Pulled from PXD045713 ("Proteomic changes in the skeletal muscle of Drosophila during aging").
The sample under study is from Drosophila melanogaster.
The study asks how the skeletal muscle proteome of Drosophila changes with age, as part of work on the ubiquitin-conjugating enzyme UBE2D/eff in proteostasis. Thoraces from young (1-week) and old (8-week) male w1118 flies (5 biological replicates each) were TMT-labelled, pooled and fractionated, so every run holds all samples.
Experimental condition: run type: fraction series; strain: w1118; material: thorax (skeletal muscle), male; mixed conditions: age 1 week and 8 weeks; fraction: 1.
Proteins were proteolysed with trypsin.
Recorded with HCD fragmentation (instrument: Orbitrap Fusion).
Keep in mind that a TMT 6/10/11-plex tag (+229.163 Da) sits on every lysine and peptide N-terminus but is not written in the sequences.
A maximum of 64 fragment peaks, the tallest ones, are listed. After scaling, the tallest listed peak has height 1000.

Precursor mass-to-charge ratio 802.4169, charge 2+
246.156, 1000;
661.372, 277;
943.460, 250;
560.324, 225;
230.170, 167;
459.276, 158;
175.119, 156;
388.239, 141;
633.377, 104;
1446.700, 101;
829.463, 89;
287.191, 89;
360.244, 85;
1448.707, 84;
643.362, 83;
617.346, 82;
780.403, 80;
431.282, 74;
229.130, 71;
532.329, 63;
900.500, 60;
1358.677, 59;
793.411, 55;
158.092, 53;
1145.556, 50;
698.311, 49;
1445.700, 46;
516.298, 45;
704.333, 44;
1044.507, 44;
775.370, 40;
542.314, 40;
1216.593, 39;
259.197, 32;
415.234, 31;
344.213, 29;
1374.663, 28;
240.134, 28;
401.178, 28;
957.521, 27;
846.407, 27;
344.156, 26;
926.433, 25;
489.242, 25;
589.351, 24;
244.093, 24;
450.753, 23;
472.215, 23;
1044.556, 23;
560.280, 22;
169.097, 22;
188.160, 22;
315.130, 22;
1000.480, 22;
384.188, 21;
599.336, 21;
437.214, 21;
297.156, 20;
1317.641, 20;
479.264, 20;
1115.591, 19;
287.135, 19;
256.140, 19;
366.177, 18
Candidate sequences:
#1 GTATTPAAGSAAGDAR, probability 99%
Mods: only the fixed ones
Monoisotopic mass: 1602.8165 Da
Share of listed intensity explained: 84%
Protein match: Disks large 1 tumor suppressor protein (dlg1, P31007)
Taxon: Drosophila melanogaster
Peak identities: 158.09: y1-NH3 | 169.10: PA internal | 175.12: y1 | 229.13: y2-NH3 | 230.17: tag ion | 240.13: PAA internal | 244.09: AGD internal | 246.16: y2 | 259.20: a1 | 287.14: AAGS internal | 287.19: b1 | 297.16: PAAG internal | 315.13: AAGD internal | 344.16: y3-NH3 | 360.24: a2 | 384.19: PAAGS internal | 388.24: b2 | 401.18: y4-NH3 | 431.28: a3 | 459.28: b3 | 472.22: y5-NH3 | 489.24: y5 | 532.33: a4 | 542.31: b4-H2O | 560.28: y6 | 560.32: b4 | 633.38: a5 | 643.36: b5-H2O | 661.37: b5 | 704.33: y8 | 775.37: y9 | 793.41: precursor-H2O^2+ | 829.46: b7 | 846.41: y10 | 900.50: b8 | 926.43: y11-NH3 | 943.46: y11 | 957.52: b9 | 1044.51: y12 | 1044.56: b10 | 1115.59: b11 | 1145.56: y13 | 1216.59: y14 | 1317.64: y15 | 1358.68: b14